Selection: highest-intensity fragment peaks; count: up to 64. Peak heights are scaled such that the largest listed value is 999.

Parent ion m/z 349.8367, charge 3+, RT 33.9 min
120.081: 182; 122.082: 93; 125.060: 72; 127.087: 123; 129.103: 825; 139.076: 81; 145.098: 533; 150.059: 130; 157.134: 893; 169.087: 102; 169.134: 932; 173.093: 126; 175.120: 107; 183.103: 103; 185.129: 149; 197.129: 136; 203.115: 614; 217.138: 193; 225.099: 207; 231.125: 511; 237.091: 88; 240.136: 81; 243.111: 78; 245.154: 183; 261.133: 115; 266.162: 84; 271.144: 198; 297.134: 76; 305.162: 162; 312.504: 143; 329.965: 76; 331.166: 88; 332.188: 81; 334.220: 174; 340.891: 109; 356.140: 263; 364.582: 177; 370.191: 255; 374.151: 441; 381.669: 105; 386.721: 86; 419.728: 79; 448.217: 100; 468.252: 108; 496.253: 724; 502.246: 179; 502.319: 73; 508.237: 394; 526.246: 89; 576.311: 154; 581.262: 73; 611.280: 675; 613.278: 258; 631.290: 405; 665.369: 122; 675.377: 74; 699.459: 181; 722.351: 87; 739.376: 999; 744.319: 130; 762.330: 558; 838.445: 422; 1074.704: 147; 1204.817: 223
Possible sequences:
- TAIMEKHSM (confidence 0.99)
Theoretical neutral mass: 1046.4889 Da | Backbone bonds with an ion: 7 of 8 | Protein match: StAR-related lipid transfer protein 13 (STARD13, Q9Y3M8) | Residues: 625-633 | Protein's organism: Homo sapiens | Observed mass: 1046.488 Da | Residues whose order the peaks leave open: T1-A2
Assigned peaks: 145.098 = a2 | 150.059 = y1 | 173.093 = b2 | 237.091 = y2 | 243.111 = y4-NH3^2 | 356.140 = y3-H2O | 374.151 = y3 | 381.669 = y6^2 | 502.246 = y4 | 526.246 = MEKH internal | 613.278 = y5-H2O | 631.290 = y5 | 744.319 = y6-H2O | 762.330 = y6

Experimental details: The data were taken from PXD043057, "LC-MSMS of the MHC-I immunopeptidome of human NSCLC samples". Sample species: Homo sapiens. Recorded for this sample: material: lung tumor tissue; clinical group: non-small cell lung carcinoma; extract: MHC class I immunoprecipitation (W6/32), eluted peptides. There was no protease digestion in this experiment. Run on orbitrap.